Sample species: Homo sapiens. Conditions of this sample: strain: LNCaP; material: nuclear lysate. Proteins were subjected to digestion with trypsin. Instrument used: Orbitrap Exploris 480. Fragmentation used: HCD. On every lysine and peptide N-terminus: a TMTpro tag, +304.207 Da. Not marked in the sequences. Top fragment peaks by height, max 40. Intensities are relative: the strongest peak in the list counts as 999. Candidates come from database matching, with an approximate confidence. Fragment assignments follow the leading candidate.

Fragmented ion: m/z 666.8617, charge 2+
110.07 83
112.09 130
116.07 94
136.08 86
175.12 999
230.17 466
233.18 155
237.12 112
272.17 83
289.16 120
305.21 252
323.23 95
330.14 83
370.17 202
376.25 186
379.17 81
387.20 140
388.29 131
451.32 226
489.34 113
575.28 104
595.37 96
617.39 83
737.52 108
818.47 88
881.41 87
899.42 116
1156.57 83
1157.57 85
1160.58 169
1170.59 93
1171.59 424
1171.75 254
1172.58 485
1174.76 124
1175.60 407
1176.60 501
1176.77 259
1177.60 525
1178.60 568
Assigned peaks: 112.09 = immonium R-NH3, 175.12 = y1, 305.21 = tag ion, 330.14 = internal QSN, 370.17 = y3-NH3, 376.25 = b1, 387.20 = y3, 489.34 = b2, 617.39 = b3, 818.47 = b5
Peptide: AIQSNQPDR (99%)
Mods: only the fixed ones
Calculated mass: 1331.7118 Da
Mass error: -2.2 ppm
Bond coverage: 6 of 8
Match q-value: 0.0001
Precursor neutral mass: 1331.709 Da
Order not shown by the fragments: S4-N5, P7-D8